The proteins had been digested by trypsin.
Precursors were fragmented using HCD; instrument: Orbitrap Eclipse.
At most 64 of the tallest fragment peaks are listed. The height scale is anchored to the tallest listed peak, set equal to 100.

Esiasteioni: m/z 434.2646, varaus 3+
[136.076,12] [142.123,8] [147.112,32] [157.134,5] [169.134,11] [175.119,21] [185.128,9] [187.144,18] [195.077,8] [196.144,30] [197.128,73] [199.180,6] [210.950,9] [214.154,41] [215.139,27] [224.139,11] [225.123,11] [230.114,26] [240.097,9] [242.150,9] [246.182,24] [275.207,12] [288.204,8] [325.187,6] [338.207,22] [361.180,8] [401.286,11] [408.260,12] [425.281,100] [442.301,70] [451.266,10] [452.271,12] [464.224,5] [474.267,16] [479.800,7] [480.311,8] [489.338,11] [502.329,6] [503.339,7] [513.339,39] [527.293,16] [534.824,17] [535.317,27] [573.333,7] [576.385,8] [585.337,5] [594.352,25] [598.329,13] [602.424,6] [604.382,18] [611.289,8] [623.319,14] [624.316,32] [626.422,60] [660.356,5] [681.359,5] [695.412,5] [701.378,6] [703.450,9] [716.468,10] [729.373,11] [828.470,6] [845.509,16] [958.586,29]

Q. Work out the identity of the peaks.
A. 147.112 = y1 +K, 275.207 = y2 +K, 489.338 = y4 +TL, 602.424 = y5 +L, 716.468 = y6 +N, 845.509 = y7 +E, 958.586 = y8 +L, 479.800 = y8++, 594.352 = y10++ +TQ, 215.139 = b2 +IT, 534.824 = y9-H2O++, 535.317 = y9-NH3++, 197.128 = b2-H2O, 325.187 = b3-H2O, 681.359 = b6-H2O, 187.144 = a2

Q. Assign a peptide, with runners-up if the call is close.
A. ITQLENLTLKK
Confidence in the match: very strong

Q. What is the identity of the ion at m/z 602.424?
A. m/z 602.424 = y5; the last 5 residues (LTLKK), charge 1+.

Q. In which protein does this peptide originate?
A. Kinesin-like protein KIF15 (H671_4g13212, A0A061I2E3), residues 493 to 503; number of other genes with the same peptide: 2.

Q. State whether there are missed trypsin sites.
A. Cleavage did not occur after K10; the total is 1.

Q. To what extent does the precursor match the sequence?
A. The deviation from the calculated m/z of 434.2660 is -3.2 ppm.